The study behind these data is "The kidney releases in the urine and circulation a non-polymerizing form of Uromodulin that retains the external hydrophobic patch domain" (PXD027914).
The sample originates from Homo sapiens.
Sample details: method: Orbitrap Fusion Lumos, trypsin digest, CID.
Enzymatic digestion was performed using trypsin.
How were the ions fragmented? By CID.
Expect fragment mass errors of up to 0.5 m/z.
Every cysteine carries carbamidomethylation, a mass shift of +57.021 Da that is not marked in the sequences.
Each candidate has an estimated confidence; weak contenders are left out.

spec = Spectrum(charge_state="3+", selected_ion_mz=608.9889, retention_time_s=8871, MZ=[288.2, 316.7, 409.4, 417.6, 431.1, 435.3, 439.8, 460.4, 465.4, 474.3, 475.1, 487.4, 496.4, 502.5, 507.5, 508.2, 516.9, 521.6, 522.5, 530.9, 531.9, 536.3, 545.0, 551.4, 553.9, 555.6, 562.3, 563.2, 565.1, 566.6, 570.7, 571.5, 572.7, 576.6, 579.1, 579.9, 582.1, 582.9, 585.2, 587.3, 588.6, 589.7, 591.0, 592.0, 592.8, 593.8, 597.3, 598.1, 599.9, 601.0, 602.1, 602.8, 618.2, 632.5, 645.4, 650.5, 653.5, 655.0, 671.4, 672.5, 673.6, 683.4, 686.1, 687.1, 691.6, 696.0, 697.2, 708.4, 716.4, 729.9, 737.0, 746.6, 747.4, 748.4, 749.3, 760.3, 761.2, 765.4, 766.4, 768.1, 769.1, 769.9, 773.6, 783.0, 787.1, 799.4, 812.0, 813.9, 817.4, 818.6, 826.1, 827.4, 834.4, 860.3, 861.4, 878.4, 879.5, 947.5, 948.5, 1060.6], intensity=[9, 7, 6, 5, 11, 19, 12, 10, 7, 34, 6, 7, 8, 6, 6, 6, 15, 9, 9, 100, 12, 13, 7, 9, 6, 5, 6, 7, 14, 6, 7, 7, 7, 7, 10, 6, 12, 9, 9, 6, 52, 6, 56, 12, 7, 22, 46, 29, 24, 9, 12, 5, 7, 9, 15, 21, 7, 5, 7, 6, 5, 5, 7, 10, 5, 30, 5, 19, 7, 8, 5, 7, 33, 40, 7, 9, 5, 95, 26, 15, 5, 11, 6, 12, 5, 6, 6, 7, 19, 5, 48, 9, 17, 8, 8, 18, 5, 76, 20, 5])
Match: NFKDITDLIN(+0.98)NTFIR
Match confidence: probable, 95%
Mods: deamidation on N10; Calculated monoisotopic mass: 1823.9418 Da; Share of listed intensity explained: 49%; Bond coverage: 10 of 14; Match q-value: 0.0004; Organism: Homo sapiens; Measured neutral mass: 1823.945 Da
Fragment matches: 288.2 = y2, 435.3 = y3, 439.8 = y7^2, 474.3 = b8^2, 496.4 = y8^2, 530.9 = b9^2, 536.3 = y4, 553.9 = y9^2, 588.6 = b10^2, 618.2 = b5, 645.4 = b11^2, 650.5 = y5, 696.0 = b12^2, 747.4 = y6-18, 748.4 = y6-17, 749.3 = y6-17 13C, 765.4 = y6, 766.4 = y6 13C, 826.1 = b14^2, 834.4 = b7, 878.4 = y7, 879.5 = y7 13C, 947.5 = b8, 948.5 = b8 13C, 1060.6 = b9